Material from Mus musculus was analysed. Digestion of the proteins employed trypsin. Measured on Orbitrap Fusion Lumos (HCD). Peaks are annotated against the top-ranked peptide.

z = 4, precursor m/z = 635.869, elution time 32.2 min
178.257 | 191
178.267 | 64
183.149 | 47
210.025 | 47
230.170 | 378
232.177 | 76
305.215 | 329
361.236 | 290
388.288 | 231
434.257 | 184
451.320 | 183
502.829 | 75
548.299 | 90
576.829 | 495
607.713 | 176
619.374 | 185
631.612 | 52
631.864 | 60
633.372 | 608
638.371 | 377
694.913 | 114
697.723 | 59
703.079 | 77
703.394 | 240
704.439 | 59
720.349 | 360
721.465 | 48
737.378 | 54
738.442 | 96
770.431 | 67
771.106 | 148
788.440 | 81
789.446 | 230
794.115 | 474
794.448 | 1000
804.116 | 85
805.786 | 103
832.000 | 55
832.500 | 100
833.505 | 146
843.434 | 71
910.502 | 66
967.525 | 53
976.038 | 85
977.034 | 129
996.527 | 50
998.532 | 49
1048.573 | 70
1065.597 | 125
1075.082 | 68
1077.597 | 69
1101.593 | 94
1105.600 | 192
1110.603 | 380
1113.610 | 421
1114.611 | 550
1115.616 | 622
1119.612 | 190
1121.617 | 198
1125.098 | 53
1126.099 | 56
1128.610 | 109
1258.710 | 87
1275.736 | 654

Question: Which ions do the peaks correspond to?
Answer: 305.22 intact tag, 361.24 y3²⁺, 434.26 b1, 451.32 y1, 548.30 b2, 576.83 b5²⁺, 607.71 y10³⁺, 631.61 parent-NH3⁴⁺, 631.86 parent-NH3⁴⁺ M+1, 633.37 b6²⁺, 638.37 y8²⁺, 694.91 y9²⁺, 703.08 y13³⁺, 704.44 y3-NH3, 720.35 b4, 721.47 y3, 738.44 b8²⁺, 832.50 y4-H2O, 910.50 b11²⁺, 967.53 b12²⁺, 1048.57 y6-NH3, 1065.60 y6, 1258.71 y8-NH3, 1275.74 y8

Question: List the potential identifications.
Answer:
  (tmtpro)-ENGDK(tmtpro)IPITNENRK(tmtpro) [99%]